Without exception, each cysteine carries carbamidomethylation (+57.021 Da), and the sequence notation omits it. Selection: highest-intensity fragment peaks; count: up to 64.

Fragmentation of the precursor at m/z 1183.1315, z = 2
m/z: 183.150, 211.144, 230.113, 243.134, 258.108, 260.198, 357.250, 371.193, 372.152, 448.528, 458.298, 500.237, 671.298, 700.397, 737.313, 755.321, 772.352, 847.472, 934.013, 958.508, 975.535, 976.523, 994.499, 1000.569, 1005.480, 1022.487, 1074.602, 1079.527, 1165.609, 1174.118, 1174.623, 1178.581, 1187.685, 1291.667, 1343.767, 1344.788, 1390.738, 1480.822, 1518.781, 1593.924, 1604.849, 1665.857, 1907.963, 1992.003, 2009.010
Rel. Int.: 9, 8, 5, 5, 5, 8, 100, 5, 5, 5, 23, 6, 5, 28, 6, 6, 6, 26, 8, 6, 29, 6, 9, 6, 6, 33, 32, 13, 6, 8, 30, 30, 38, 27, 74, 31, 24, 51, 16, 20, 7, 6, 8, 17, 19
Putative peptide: IEQENGTLHGVIVQFGGQTPLK [very high]
Molecular formula: C105H169N29O33 | Theoretical neutral mass: 2364.2438 Da | Matched intensity: 91% | Backbone bonds with an ion: 16 of 21 | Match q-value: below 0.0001 | Observed mass: 2364.248 Da
Explained peaks: 183.150: internal-PL-CO, 211.144: internal-PL, 230.113: internal-QT, 243.134: b2, 258.108: internal-EQ, 260.198: y2, 357.250: y3, 371.193: b3, 372.152: internal-QEN, 458.298: y4, 500.237: b4, 671.298: b6, 700.397: y7, 755.321: b7-NH3, 772.352: b7, 847.472: y8, 958.508: y9-NH3, 975.535: y9, 994.499: a9, 1005.480: b9-NH3, 1022.487: b9, 1074.602: y10, 1079.527: b10, 1174.118: precursor-H2O++, 1174.623: precursor-NH3++, 1178.581: b11, 1187.685: y11, 1291.667: b12, 1343.767: y13, 1390.738: b13, 1480.822: y14, 1518.781: b14, 1593.924: y15, 1665.857: b15, 1907.963: b18, 1992.003: b19-NH3, 2009.010: b19

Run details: Organism: Paracoccus denitrificans PD1222. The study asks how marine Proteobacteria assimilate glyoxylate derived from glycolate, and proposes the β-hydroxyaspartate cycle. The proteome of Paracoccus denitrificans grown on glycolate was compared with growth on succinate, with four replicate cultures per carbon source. Recorded for this sample: strain: PD1222; material: cells; time: mid-exponential phase; extract: SDS lysate, tryptic peptides (SP3). Protein digestion was performed with trypsin. Acquisition instrument: Q Exactive.